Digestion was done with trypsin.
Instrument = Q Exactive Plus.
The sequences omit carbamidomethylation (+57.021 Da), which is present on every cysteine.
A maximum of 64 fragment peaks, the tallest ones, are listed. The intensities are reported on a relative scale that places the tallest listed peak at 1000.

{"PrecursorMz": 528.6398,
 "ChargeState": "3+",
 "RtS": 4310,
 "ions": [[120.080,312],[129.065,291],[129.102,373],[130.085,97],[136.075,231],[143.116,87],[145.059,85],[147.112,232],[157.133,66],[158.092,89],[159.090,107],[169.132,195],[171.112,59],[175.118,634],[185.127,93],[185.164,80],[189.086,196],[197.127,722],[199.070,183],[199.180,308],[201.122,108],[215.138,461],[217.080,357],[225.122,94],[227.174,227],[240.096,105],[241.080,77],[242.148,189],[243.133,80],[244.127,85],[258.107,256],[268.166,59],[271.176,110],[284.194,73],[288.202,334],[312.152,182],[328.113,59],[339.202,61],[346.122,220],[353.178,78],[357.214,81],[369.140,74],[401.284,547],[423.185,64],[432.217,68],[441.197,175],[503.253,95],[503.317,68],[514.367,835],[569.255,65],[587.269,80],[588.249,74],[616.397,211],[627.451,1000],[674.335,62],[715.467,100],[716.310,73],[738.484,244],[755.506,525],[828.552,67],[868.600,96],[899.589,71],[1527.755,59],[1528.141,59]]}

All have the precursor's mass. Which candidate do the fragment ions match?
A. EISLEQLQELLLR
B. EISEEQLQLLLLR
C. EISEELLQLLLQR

Selected: B, EISEEQLQLLLLR.

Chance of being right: 99%
Ion assignments: 158.092 is y1-NH3; 175.118 is y1; 189.086 is internal SE-CO; 199.070 is internal SE-H2O; 199.180 is internal LL-CO; 201.122 is internal IS; 215.138 is a2; 217.080 is internal SE; 225.122 is b2-H2O; 227.174 is internal LL; 240.096 is internal EQ-H2O; 242.148 is internal QL; 243.133 is b2; 258.107 is internal EQ; 271.176 is y2-NH3; 288.202 is y2; 312.152 is b3-H2O; 328.113 is internal SEE-H2O; 346.122 is internal SEE; 401.284 is y3; 441.197 is b4-H2O; 514.367 is y4; 588.249 is b5; 627.451 is y5; 716.310 is b6; 738.484 is y6-NH3; 755.506 is y6; 868.600 is y7